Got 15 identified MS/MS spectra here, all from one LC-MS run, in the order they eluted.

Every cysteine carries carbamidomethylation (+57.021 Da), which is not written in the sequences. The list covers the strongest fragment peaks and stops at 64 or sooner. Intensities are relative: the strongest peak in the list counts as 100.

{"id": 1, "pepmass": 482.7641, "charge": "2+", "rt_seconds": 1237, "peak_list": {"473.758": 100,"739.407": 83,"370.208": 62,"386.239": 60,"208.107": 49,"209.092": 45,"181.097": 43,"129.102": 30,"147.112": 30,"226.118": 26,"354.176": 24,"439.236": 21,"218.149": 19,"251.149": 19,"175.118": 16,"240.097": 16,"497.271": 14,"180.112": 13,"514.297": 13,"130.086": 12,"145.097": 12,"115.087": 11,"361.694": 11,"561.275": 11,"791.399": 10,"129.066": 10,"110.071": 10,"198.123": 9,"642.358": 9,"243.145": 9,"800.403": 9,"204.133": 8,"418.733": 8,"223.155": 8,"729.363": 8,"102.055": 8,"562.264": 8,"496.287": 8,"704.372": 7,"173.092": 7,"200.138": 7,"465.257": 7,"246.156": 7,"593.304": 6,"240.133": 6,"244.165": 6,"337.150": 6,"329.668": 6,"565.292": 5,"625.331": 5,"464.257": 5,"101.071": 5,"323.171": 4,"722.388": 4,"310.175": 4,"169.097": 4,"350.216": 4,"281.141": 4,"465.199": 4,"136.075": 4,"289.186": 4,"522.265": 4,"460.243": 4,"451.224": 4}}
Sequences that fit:
#1 QPPQQPAAK | 0.99
Assignments: a1 at 101.071, y1-H2O at 129.102, y1-NH3 at 130.086, y1 at 147.112, internal-PA at 169.097, a2 at 198.123, y2-H2O at 200.138, b2-H2O at 208.107, b2-NH3 at 209.092, y2 at 218.149, b2 at 226.118, internal-PAA at 240.133, y3 at 289.186, b3 at 323.171, internal-PQQ at 354.176, y7-NH3(2+) at 361.694, y7(2+) at 370.208, y4 at 386.239, y8(2+) at 418.733, precursor-H2O(2+) at 473.758, y5-NH3 at 497.271, y5 at 514.297, internal-PQQPA at 522.265, b5-H2O at 561.275, b5-NH3 at 562.264, internal-PQQPAA at 593.304, y6-NH3 at 625.331, y6 at 642.358, y7-NH3 at 722.388, b7-H2O at 729.363, y7 at 739.407, b8-H2O at 800.403

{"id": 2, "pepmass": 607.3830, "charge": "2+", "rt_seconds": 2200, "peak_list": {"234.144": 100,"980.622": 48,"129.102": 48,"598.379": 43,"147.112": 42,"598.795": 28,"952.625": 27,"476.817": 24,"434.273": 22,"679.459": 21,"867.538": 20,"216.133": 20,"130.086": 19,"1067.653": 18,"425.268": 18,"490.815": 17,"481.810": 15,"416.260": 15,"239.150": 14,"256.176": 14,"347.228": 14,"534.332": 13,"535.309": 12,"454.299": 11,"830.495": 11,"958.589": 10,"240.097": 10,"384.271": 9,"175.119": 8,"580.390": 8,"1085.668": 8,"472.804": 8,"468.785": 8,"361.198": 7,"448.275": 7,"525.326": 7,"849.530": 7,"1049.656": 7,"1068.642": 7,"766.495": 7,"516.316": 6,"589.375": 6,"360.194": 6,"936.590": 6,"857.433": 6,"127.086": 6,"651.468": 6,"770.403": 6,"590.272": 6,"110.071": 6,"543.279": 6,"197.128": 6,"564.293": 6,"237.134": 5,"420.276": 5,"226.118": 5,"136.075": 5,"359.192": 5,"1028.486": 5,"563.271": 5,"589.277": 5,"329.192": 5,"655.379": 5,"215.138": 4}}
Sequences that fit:
#1 VRKPVVSTISK | 0.99
Assignments: y1-H2O at 129.102, y1-NH3 at 130.086, y1 at 147.112, internal-PV at 197.128, internal-TI at 215.138, y2-H2O at 216.133, y2 at 234.144, b2-NH3 at 239.150, b2 at 256.176, y3 at 347.228, b3 at 384.271, b8-H2O(2+) at 425.268, b8(2+) at 434.273, y4 at 448.275, b9-H2O(2+) at 481.810, b9(2+) at 490.815, b10-H2O(2+) at 525.326, b10(2+) at 534.332, y5 at 535.309, b5 at 580.390, precursor-H2O(2+) at 598.379, a6 at 651.468, b6 at 679.459, b7 at 766.495, y8 at 830.495, b8-H2O at 849.530, b8 at 867.538, a9 at 952.625, y9 at 958.589, b9 at 980.622, b10 at 1067.653

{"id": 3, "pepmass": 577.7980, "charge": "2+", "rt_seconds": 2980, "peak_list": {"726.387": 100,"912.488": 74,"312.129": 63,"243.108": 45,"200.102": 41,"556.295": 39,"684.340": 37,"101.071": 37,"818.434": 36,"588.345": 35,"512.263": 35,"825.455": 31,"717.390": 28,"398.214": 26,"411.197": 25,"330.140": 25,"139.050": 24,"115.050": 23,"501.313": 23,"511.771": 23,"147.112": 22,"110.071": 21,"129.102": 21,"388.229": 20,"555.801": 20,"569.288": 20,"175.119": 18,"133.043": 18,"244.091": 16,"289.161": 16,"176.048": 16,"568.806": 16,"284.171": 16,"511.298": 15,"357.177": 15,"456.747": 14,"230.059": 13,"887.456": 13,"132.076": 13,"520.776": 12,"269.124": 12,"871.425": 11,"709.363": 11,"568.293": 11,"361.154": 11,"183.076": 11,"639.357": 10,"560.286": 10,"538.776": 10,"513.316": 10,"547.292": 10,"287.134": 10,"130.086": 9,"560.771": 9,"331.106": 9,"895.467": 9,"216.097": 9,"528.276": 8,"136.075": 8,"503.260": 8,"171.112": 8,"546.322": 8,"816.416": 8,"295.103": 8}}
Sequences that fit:
#1 [Carbamyl]-AQSVSQINHK | 0.99
Assignments: imm(Q) at 101.071, imm(H) at 110.071, b1 at 115.050, y1-H2O at 129.102, y1-NH3 at 130.086, y1 at 147.112, internal-QS at 216.097, b2 at 243.108, y2 at 284.171, b3-H2O at 312.129, b3 at 330.140, y3 at 398.214, b4-H2O at 411.197, y8(2+) at 456.747, y4 at 511.298, y9-H2O(2+) at 511.771, y9-NH3(2+) at 512.263, y9(2+) at 520.776, precursor-NH3(2+) at 569.288, y5 at 639.357, y6-NH3 at 709.363, y6 at 726.387, y7 at 825.455, b8 at 871.425, y8-NH3 at 895.467, y8 at 912.488

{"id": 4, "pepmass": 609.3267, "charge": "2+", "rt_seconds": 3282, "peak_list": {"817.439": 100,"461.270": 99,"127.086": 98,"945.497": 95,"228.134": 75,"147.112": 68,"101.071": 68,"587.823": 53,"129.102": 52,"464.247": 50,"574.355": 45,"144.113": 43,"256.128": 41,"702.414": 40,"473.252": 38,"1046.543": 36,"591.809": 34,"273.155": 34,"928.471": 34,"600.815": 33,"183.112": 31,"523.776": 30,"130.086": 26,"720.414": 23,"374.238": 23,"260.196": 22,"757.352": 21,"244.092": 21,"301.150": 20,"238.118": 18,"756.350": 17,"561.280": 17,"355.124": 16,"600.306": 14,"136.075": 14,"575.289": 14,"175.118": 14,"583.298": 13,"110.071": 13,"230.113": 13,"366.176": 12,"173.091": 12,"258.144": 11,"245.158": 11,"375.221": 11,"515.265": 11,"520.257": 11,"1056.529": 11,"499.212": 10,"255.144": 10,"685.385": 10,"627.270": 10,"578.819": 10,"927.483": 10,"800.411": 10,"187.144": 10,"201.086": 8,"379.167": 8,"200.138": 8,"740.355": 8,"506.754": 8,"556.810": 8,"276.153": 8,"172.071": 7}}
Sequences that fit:
#1 [Carbamyl]-KTQDQISNIK | 0.99
Assignments: imm(Q) at 101.071, y1-H2O at 129.102, y1-NH3 at 130.086, a1 at 144.113, y1 at 147.112, internal-NI-CO at 200.138, internal-NI at 228.134, internal-TQ at 230.113, internal-QD at 244.092, a2 at 245.158, b2-H2O at 255.144, b2-NH3 at 256.128, y2 at 260.196, b2 at 273.155, y3 at 374.238, y4 at 461.270, y8-H2O(2+) at 464.247, y8(2+) at 473.252, b4-NH3 at 499.212, y9-NH3(2+) at 515.265, y9(2+) at 523.776, y5 at 574.355, precursor-NH3(2+) at 600.815, b5-NH3 at 627.270, y6-NH3 at 685.385, y6 at 702.414, b6-NH3 at 740.355, y7-NH3 at 800.411, y7 at 817.439, y8-H2O at 927.483, y8-NH3 at 928.471, y8 at 945.497, y9 at 1046.543

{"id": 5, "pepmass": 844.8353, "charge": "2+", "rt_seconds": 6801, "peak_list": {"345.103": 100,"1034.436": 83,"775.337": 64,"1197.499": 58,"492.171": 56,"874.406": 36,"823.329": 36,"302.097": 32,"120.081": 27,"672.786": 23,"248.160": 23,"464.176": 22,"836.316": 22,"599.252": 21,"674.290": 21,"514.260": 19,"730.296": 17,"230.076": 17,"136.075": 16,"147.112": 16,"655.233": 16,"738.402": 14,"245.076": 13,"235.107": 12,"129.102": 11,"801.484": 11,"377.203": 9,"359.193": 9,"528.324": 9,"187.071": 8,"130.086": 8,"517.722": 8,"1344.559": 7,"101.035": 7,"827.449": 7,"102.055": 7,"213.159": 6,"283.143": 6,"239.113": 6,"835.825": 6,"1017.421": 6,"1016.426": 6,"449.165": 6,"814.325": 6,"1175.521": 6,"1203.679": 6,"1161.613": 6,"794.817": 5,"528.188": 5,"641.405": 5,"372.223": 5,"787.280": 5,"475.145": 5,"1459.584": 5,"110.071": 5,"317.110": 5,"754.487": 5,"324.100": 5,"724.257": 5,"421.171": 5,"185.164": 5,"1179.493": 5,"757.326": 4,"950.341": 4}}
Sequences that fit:
#1 [Carbamyl]-GEDFYCVTCHETK | 0.99
Assignments: b1 at 101.035, imm(E) at 102.055, imm(H) at 110.071, imm(F) at 120.081, y1-H2O at 129.102, y1-NH3 at 130.086, imm(Y) at 136.075, y1 at 147.112, b2 at 230.076, internal-ED at 245.076, y2 at 248.160, a3 at 317.110, internal-YC at 324.100, b3 at 345.103, y3-H2O at 359.193, y3 at 377.203, a4 at 464.176, b4 at 492.171, y4 at 514.260, y8(2+) at 517.722, internal-TCHE at 528.188, y9(2+) at 599.252, b5 at 655.233, y10(2+) at 672.786, y5 at 674.290, y11(2+) at 730.296, y6-H2O at 757.326, y6 at 775.337, y12(2+) at 794.817, precursor-H2O(2+) at 835.825, precursor-NH3(2+) at 836.316, y7 at 874.406, y8-H2O at 1016.426, y8-H2O M+1 at 1017.421, y8 at 1034.436, y9-H2O at 1179.493, y9 at 1197.499, y10 at 1344.559, y11 at 1459.584

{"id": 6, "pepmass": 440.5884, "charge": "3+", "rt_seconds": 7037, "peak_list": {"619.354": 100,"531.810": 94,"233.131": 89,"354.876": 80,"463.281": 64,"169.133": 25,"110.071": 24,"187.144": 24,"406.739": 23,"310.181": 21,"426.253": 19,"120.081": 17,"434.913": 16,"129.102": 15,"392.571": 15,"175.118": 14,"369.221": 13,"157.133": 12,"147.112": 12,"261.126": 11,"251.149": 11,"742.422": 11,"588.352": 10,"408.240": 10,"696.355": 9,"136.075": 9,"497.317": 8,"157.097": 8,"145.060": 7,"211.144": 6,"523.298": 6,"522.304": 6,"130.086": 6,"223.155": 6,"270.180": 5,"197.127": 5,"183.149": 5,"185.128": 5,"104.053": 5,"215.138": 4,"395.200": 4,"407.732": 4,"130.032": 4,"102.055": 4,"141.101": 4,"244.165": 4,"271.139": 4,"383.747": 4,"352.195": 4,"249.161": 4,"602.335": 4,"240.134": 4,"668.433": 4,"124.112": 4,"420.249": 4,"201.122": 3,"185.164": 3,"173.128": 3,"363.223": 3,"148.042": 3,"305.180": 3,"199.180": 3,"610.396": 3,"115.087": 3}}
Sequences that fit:
#1 [Carbamyl]-TIHLSSIRPPR | 0.99
Assignments: imm(H) at 110.071, b1 at 145.060, y1 at 175.118, b2-H2O at 240.134, y3-NH3 at 352.195, y9(3+) at 354.876, y6(2+) at 363.223, y3 at 369.221, y10(3+) at 392.571, b3 at 395.200, y7(2+) at 406.739, precursor-NH3(3+) at 434.913, y8(2+) at 463.281, y9-NH3(2+) at 523.298, y9(2+) at 531.810, y10(2+) at 588.352

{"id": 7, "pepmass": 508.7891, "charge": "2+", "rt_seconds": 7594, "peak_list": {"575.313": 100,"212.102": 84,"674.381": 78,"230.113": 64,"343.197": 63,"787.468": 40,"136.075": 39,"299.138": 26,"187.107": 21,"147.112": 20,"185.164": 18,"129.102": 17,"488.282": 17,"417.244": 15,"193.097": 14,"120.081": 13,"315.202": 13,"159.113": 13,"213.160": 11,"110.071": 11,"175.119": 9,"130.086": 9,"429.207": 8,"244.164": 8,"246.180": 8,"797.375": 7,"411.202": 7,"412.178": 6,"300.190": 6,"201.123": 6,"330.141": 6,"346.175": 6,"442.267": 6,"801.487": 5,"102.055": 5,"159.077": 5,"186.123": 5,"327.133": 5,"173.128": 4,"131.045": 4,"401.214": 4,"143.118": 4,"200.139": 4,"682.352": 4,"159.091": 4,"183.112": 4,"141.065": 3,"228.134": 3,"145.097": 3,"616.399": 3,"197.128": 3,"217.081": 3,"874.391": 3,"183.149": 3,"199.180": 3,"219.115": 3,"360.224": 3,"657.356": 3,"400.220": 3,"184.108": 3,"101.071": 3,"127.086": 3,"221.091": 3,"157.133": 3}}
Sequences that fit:
#1 [Carbamyl]-SVLVSAGNVK | 0.99
Assignments: y1-H2O at 129.102, y1-NH3 at 130.086, b1 at 131.045, internal-SA-H2O at 141.065, y1 at 147.112, internal-SA at 159.077, internal-VS-CO at 159.113, internal-VL-CO at 185.164, internal-VS at 187.107, b2-H2O at 212.102, internal-VL at 213.160, b2 at 230.113, y2 at 246.180, internal-LVS at 300.190, a3 at 315.202, internal-SAGN at 330.141, b3 at 343.197, y3 at 360.224, y4-NH3 at 400.220, y4 at 417.244, b4 at 442.267, y5 at 488.282, y6 at 575.313, b7 at 657.356, y7 at 674.381, y8 at 787.468

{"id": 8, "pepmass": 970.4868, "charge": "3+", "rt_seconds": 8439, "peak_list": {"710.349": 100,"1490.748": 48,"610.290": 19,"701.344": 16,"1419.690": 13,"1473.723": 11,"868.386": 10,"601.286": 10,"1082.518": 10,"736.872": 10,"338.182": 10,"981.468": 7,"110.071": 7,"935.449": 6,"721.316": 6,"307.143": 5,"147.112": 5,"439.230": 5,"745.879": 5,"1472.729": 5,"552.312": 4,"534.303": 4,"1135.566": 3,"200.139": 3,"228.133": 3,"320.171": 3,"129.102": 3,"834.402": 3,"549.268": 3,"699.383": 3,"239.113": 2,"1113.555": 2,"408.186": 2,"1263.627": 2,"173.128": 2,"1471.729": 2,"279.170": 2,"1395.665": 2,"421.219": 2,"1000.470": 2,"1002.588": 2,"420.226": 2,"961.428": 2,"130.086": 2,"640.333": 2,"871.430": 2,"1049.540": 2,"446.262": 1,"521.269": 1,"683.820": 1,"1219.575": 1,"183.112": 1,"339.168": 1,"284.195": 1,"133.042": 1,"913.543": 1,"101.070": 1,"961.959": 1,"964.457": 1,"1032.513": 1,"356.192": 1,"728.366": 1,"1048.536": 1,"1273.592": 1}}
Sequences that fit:
#1 [Acetyl]-QAKQESTEYRRQVQSLTCEVDALK | 0.90
Assignments: imm(Q) at 101.070, y1-H2O at 129.102, y1-NH3 at 130.086, imm(C(cam)) at 133.042, y1 at 147.112, internal-AK at 200.139, internal-QV at 228.133, internal-YR at 320.171, internal-QVQ at 356.192, y4 at 446.262, b11-H2O(2+) at 701.344, b11(2+) at 710.349, y13-H2O(2+) at 736.872, y13(2+) at 745.879, y7 at 834.402, y8 at 935.449, y9 at 1048.536, y9 M+1 at 1049.540, y10 at 1135.566, y11 at 1263.627, b11 at 1419.690, y13-H2O at 1472.729, y13-NH3 at 1473.723, y13 at 1490.748

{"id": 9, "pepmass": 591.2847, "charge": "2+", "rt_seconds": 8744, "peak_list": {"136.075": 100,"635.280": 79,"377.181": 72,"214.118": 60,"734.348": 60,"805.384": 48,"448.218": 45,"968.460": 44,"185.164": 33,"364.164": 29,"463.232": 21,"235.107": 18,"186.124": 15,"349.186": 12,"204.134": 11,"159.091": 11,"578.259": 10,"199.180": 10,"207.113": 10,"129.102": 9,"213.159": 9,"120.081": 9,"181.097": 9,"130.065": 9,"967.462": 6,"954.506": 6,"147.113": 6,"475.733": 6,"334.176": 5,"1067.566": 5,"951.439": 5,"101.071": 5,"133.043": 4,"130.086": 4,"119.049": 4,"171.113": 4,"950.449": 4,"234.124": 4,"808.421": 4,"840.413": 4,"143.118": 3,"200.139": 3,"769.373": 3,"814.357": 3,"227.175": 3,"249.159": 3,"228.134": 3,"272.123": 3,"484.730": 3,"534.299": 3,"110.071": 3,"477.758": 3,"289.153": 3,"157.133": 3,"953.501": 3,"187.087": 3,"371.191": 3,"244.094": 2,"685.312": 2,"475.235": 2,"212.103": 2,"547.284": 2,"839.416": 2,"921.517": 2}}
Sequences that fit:
#1 [Carbamyl]-GIYAVGDVCGK | 0.99
Assignments: y1-H2O at 129.102, y1-NH3 at 130.086, imm(C(cam)) at 133.043, imm(Y) at 136.075, internal-AV-CO at 143.118, y1 at 147.113, internal-AV at 171.113, a2 at 186.124, y2 at 204.134, internal-YA-CO at 207.113, b2 at 214.118, internal-AVG at 228.134, internal-YA at 235.107, internal-VGD at 272.123, internal-YAV at 334.176, a3 at 349.186, y3 at 364.164, internal-VGDV at 371.191, b3 at 377.181, b4 at 448.218, y4 at 463.232, y9(2+) at 484.730, b5 at 547.284, y5 at 578.259, y6 at 635.280, y7 at 734.348, y8 at 805.384

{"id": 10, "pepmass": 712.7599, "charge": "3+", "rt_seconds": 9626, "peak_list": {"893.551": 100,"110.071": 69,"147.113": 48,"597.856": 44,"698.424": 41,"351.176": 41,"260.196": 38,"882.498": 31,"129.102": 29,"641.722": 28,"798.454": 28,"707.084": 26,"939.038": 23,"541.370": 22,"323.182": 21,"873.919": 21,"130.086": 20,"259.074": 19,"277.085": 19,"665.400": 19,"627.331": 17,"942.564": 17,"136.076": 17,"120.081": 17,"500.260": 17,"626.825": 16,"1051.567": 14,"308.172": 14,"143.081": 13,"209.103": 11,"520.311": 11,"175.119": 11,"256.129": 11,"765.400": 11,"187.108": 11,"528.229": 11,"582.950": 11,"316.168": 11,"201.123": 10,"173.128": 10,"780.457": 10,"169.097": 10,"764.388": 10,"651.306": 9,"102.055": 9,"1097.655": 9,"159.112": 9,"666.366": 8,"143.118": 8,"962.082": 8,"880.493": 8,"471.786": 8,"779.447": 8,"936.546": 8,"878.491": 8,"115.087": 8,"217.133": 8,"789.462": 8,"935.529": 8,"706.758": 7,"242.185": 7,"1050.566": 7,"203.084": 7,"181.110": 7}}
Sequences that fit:
#1 [Carbamyl]-VAHPIRPKPPSATSIPAILK | 0.90
Assignments: imm(H) at 110.071, a1 at 115.087, y1-H2O at 129.102, y1-NH3 at 130.086, b1 at 143.081, y1 at 147.113, internal-PA at 169.097, internal-SI-CO at 173.128, internal-AH-CO at 181.110, internal-SI at 201.123, internal-AH at 209.103, y2-H2O at 242.185, internal-PSA at 256.129, y2 at 260.196, a3 at 323.182, b3 at 351.176, b8(2+) at 471.786, b9(2+) at 520.311, y5 at 541.370, y12(2+) at 597.856, y18(3+) at 641.722, y19(3+) at 665.400, precursor-H2O(3+) at 706.758, precursor-NH3(3+) at 707.084, b15(2+) at 798.454, b17(2+) at 882.498, y17(2+) at 893.551, b18(2+) at 939.038, b8 at 942.564, y18(2+) at 962.082, y11 at 1097.655

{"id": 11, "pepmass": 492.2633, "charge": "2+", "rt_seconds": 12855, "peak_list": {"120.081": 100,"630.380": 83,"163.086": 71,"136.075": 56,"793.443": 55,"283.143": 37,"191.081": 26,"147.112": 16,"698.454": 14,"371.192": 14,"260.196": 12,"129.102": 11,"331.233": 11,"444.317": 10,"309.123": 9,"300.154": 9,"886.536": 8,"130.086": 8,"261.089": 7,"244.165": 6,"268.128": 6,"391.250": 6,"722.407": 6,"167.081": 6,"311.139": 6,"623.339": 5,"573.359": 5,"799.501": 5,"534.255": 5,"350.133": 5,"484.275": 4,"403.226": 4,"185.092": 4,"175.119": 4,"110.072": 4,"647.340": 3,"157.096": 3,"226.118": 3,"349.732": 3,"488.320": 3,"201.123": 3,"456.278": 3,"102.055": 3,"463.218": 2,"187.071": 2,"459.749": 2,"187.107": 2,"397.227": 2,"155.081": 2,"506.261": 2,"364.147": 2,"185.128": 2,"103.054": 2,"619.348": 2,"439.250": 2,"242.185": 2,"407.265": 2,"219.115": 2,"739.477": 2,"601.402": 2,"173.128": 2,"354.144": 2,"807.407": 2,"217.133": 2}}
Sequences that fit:
#1 [Carbamyl]-FYGELALK | 0.99
Assignments: imm(E) at 102.055, imm(F) at 120.081, y1-H2O at 129.102, y1-NH3 at 130.086, imm(Y) at 136.075, y1 at 147.112, a1 at 163.086, internal-LA at 185.128, internal-GE at 187.071, b1 at 191.081, y2-H2O at 242.185, y2 at 260.196, internal-GEL at 300.154, y3 at 331.233, internal-YGE at 350.133, b2 at 354.144, internal-GELA at 371.192, y7(2+) at 397.227, y4 at 444.317, internal-YGEL at 463.218, y5 at 573.359, y6 at 630.380, y7 at 793.443

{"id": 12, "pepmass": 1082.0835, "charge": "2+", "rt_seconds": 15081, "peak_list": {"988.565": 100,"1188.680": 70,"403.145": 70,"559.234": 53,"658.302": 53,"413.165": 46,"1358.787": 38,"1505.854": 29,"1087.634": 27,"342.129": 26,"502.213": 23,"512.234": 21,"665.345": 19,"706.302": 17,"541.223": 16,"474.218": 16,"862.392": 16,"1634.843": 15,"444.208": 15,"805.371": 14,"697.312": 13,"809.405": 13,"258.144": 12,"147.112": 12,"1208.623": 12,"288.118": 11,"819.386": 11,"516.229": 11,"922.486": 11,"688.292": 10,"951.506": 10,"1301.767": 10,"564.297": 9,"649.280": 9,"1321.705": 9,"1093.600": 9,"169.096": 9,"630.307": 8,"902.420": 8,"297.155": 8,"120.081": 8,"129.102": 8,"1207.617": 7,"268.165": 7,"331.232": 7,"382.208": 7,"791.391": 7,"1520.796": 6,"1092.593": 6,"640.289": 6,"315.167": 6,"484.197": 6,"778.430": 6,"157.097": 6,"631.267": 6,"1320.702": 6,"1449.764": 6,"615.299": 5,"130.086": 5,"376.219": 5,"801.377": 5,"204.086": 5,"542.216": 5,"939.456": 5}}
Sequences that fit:
#1 [Carbamyl]-LTGEDVFGITVPLITSTTGAK | 0.99
Assignments: imm(F) at 120.081, a1 at 129.102, y1-NH3 at 130.086, y1 at 147.112, b1 at 157.097, b2 at 258.144, internal-TGE at 288.118, b3-H2O at 297.155, b3 at 315.167, y4 at 376.219, internal-TGED at 403.145, b4 at 444.208, b5-H2O at 541.223, b5 at 559.234, y6 at 564.297, a6 at 630.307, b6-H2O at 640.289, b6 at 658.302, y7 at 665.345, y8 at 778.430, b7 at 805.371, b8 at 862.392, y10 at 988.565, y11 at 1087.634, y12 at 1188.680, y13 at 1301.767, y14 at 1358.787, y15 at 1505.854

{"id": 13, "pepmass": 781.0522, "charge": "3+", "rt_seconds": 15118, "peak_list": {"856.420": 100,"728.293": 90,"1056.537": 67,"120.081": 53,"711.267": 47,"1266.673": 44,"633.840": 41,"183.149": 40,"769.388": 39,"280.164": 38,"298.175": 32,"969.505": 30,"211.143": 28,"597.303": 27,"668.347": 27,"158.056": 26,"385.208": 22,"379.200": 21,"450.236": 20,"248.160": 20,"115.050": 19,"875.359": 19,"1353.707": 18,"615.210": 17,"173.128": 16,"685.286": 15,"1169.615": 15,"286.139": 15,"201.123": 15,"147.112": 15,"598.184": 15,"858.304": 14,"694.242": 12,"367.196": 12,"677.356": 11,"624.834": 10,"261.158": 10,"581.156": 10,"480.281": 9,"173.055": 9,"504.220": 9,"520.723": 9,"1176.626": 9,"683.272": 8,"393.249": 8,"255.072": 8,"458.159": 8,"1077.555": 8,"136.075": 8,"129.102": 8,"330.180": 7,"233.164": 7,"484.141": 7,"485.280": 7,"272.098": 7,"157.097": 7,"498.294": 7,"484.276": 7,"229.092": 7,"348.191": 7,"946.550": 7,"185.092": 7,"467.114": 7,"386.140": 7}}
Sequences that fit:
#1 [Acetyl]-NDNDNIFLSPLSISTAFAMTK | 0.99
Assignments: imm(F) at 120.081, y1-H2O at 129.102, y1 at 147.112, internal-SP-CO at 157.097, internal-LS-CO at 173.128, internal-PL-CO at 183.149, internal-SP at 185.092, internal-LS at 201.123, internal-PL at 211.143, internal-IF-CO at 233.164, y2 at 248.160, internal-IF at 261.158, internal-LSP-H2O at 280.164, internal-LSP at 298.175, internal-FLS-H2O at 330.180, internal-FLS at 348.191, y3 at 379.200, internal-SPLS at 385.208, y4 at 450.236, internal-PLSIS at 498.294, y5 at 597.303, y12-H2O(2+) at 624.834, y12(2+) at 633.840, y6 at 668.347, y13(2+) at 677.356, y7 at 769.388, y8 at 856.420, b7 at 875.359, y9 at 969.505, y10 at 1056.537, y11 at 1169.615, y12 at 1266.673, y13 at 1353.707

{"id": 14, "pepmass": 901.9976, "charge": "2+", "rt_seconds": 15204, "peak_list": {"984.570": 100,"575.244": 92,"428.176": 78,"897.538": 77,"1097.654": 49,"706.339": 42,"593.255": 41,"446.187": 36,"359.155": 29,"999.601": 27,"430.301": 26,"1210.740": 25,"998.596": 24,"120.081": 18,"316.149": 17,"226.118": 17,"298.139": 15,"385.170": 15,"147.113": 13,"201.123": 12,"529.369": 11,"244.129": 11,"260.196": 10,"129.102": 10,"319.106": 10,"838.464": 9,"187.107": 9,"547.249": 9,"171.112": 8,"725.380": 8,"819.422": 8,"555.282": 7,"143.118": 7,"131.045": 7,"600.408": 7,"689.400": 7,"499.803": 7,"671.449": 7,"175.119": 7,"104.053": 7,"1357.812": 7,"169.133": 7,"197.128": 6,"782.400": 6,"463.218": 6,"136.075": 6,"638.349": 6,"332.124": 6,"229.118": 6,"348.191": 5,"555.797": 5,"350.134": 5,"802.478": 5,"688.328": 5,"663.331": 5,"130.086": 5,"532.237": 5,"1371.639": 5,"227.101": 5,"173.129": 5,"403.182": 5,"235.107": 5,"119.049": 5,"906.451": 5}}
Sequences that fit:
#1 [Carbamyl]-SLDSFLLSPEAAVGLLK | 0.99
Assignments: imm(F) at 120.081, y1-H2O at 129.102, y1-NH3 at 130.086, b1 at 131.045, internal-AV-CO at 143.118, y1 at 147.113, internal-AV at 171.112, internal-LS-CO at 173.129, internal-LS at 201.123, b2-H2O at 226.118, internal-PE at 227.101, internal-LD at 229.118, internal-SF at 235.107, b2 at 244.129, y2 at 260.196, internal-PEA at 298.139, internal-LDS at 316.149, internal-DSF-H2O at 332.124, internal-SFL at 348.191, internal-DSF at 350.134, b3 at 359.155, internal-SPEA at 385.170, b4-H2O at 428.176, y4 at 430.301, b4 at 446.187, internal-LDSF at 463.218, y5 at 529.369, b5-H2O at 575.244, b5 at 593.255, y6 at 600.408, y7 at 671.449, b6-H2O at 688.328, b6 at 706.339, b7 at 819.422, y9 at 897.538, b8 at 906.451, y10 at 984.570, y11 at 1097.654, y12 at 1210.740, y13 at 1357.812

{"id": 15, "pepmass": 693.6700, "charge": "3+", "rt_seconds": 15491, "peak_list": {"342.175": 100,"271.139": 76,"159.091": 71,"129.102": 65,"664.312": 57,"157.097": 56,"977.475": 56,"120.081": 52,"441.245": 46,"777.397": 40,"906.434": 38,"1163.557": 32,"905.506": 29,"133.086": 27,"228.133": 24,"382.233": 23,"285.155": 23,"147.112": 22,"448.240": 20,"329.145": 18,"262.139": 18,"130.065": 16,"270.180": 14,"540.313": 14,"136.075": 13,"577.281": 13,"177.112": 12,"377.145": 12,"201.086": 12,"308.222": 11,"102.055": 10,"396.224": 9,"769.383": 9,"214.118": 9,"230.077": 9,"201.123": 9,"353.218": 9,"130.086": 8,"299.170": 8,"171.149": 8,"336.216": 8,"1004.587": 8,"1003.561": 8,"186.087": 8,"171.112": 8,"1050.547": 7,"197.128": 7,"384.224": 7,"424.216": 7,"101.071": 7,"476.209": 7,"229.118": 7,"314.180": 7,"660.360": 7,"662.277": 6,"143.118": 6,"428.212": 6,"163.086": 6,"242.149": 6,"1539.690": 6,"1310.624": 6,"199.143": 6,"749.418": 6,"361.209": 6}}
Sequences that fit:
#1 [Carbamyl]-LNAVVNDFWAEISESVDK | 0.99
Assignments: imm(E) at 102.055, imm(F) at 120.081, a1 at 129.102, y1-NH3 at 130.086, internal-AV-CO at 143.118, y1 at 147.112, b1 at 157.097, imm(W) at 159.091, internal-AV at 171.112, internal-VV-CO at 171.149, internal-NA at 186.087, internal-VV at 199.143, internal-AE at 201.086, internal-IS at 201.123, internal-VN at 214.118, internal-ND at 230.077, y2 at 262.139, internal-AVV at 270.180, b2 at 271.139, internal-NAV at 285.155, a3 at 314.180, internal-VND at 329.145, b3 at 342.175, y3 at 361.209, internal-NDF at 377.145, internal-NAVV at 384.224, b4-NH3 at 424.216, internal-VVND at 428.212, b4 at 441.245, y4 at 448.240, internal-VNDF at 476.209, b5 at 540.313, y5 at 577.281, y6 at 664.312, b7 at 769.383, y7 at 777.397, y8 at 906.434, y9 at 977.475, y10 at 1163.557, y11 at 1310.624, y13 at 1539.690

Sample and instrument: organism=Homo sapiens. The sample: material: cell line; strain: 59M. Proteolysis was carried out with trypsin. The technique used to fragment the peptides was HCD.